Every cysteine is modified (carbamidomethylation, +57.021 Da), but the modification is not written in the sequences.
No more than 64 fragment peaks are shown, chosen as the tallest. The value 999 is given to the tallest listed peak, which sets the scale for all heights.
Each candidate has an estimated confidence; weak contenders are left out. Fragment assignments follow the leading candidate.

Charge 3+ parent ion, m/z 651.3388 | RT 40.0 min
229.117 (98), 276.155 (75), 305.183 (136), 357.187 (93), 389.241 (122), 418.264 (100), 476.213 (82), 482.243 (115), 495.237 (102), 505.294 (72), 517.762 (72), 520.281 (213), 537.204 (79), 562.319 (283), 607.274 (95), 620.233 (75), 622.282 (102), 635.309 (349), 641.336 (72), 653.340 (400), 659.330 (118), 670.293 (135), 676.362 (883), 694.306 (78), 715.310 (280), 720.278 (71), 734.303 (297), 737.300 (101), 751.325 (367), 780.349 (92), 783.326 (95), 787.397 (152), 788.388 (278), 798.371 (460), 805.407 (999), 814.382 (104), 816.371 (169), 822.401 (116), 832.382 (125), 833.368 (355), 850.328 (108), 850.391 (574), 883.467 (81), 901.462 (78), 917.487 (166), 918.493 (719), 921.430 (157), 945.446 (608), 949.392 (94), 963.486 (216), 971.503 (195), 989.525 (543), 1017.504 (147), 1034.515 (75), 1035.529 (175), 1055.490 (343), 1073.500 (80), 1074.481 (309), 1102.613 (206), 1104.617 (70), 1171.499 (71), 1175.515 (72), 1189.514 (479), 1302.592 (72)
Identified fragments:
305.183  y3
418.264  y4
505.294  y5
562.319  y6
676.362  y7
805.407  y8
918.493  y9
989.525  y10
1102.613  y11
229.117  b2
607.274  b5
694.306  b6
751.325  b7
850.391  b8
963.486  b9
1034.515  b10
659.330  y7-NH3
787.397  y8-H2O
788.388  y8-NH3
901.462  y9-NH3
971.503  y10-H2O
734.303  b7-NH3
832.382  b8-H2O
833.368  b8-NH3
1017.504  b10-NH3
822.401  a8
Peptide: LDYTNSGVIAIENGSLTGK [99%]
Mass error: +2.4 ppm
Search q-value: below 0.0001
Protein: Uncharacterized conserved protein (SAMN05444388_11022, A0A1M5SJA8)
Location: 47-65
Order not shown by the fragments: L1-D2, Y3-N5, T17-K19
Apparently also in the isolation window: IDQFYDMIEK/2 at m/z 651.31, with y2 276.155, y3 389.241, y4 520.281, y5 635.309, y6 798.371, y8 1073.500

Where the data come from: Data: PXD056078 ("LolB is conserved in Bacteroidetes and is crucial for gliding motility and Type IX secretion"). This sample is of Flavobacterium johnsoniae origin. Protease used: trypsin. Analysis was carried out on timsTOF Pro.